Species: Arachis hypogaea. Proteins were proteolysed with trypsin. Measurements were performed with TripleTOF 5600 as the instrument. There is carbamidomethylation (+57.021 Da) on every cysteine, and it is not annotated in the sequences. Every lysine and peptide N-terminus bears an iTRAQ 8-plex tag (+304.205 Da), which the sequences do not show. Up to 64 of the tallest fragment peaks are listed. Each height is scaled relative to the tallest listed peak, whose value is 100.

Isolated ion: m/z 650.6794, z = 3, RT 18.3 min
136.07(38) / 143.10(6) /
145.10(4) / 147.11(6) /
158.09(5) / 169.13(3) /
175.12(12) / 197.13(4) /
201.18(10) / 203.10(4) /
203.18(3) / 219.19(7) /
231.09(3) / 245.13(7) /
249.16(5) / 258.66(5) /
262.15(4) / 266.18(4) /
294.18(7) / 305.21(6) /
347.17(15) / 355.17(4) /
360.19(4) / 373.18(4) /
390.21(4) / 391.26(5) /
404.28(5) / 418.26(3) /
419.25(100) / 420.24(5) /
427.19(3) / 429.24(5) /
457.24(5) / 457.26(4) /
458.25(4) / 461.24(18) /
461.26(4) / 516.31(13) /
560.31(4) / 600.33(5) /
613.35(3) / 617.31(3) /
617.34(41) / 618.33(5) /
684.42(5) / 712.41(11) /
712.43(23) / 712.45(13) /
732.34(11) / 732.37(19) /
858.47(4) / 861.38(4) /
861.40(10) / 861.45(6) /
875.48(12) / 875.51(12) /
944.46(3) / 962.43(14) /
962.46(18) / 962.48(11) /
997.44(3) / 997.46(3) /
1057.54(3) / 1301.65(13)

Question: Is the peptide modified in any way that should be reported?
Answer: Yep: deamidation on N9.

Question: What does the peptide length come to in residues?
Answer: Peptide length = 15 residues.

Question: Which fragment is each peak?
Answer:
175.12,y1 +R
262.15,y2 +S
390.21,y3 +Q
461.24,y4 +A
560.31,y5 +V
617.34,y6 +G
732.37,y7 +N[+0.9840]
861.40,y8 +E
962.46,y9 +T
419.25,b1 +N
516.31,b2 +P
712.43,b4 +PV
875.51,b5 +Y
158.09,y1-NH3
245.13,y2-NH3
373.18,y3-NH3
944.46,y9-H2O
1057.54,y10-H2O
858.47,b5-NH3
391.26,a1
169.13,int PV-CO
197.13,int PV
294.18,int PPV
360.19,int PVY
136.07,imm(Y)
305.21,intact tag

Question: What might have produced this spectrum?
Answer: NPPVYITEN[+0.9840]GVAQSR (confidence 99%)

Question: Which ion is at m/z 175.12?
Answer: The peak at m/z 175.12 is the ion y1, which here means the last residue (R), charge 1+.

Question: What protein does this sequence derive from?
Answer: Beta-glucosidase (Ahy_B08g091286, A0A444Y206), residues 421 to 435; it is shared, with other genes numbering 1.

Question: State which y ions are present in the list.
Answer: y1, y2, y3, y4, y5, y6, y7, y8 and y9.

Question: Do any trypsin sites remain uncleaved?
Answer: No site was missed.